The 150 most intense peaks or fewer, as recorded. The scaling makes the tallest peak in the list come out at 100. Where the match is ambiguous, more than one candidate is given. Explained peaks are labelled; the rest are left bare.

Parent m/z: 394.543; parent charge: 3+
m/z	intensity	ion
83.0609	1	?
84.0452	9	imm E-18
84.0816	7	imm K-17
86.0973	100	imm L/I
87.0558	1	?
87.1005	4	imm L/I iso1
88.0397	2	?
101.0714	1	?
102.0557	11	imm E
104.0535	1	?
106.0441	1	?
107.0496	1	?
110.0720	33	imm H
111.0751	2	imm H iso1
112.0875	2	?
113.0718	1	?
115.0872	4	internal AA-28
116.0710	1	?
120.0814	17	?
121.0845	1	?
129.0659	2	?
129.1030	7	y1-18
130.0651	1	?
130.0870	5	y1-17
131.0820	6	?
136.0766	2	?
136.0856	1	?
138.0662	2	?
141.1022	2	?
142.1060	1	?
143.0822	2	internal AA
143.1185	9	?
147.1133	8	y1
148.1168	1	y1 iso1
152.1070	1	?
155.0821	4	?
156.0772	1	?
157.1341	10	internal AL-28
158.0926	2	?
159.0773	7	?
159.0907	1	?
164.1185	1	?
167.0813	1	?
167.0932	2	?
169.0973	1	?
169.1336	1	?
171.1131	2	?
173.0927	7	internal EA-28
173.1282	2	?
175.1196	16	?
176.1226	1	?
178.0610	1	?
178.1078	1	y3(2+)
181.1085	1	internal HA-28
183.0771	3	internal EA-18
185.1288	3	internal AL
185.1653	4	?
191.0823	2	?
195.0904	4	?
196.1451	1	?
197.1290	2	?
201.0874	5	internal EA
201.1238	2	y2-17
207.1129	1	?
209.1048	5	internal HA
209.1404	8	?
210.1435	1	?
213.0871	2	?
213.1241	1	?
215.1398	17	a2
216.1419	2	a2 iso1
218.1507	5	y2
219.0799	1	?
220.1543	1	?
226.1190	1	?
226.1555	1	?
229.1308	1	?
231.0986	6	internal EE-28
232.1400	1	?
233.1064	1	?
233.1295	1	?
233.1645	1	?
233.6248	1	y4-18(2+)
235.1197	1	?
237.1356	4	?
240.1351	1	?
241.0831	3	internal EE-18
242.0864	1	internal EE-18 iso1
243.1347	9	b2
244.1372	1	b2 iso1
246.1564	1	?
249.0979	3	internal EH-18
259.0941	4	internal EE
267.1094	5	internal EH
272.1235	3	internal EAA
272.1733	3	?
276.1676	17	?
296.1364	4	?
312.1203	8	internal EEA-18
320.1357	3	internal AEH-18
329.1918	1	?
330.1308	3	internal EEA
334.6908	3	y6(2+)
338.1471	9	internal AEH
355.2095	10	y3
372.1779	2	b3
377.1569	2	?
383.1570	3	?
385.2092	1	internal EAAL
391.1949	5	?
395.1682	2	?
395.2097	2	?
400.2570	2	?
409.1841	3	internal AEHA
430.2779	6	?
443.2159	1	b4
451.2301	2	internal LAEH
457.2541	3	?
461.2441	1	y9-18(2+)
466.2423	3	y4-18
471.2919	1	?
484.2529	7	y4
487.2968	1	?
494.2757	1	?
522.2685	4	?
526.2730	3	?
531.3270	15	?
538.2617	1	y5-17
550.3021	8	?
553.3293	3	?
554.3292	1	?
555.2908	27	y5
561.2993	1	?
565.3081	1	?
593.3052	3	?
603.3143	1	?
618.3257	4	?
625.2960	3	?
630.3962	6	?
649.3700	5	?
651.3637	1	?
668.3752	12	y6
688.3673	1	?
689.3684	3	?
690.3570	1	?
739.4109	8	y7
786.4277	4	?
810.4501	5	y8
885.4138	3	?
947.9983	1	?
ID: LEEAALAEHAK
Estimated probability: 99%
Modifications: none
Molecular formula: C51H84N14O18
Calculated monoisotopic mass: 1180.6088 Da
Protein match: ESAT-6-like protein (SRIMR7_06830, A0ABY3YV82)
Residues: 12-22
Species: Streptomyces rimosus
Precursor neutral mass: 1180.607 Da

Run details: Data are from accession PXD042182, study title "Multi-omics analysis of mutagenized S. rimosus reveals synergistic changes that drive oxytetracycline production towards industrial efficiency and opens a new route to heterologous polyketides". Source organism: Streptomyces rimosus subsp. rimosus. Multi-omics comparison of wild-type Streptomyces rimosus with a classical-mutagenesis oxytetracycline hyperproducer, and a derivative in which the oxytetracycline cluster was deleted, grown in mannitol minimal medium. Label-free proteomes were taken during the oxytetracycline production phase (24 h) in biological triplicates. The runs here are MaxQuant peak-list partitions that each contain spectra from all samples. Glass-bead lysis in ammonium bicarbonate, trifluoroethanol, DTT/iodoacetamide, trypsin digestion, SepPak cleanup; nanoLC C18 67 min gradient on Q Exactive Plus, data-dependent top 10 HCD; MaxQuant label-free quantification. The sample: material: cells. Cleaved with trypsin. Fragment peaks have been charge-reduced to 1+ wherever their charge could be determined.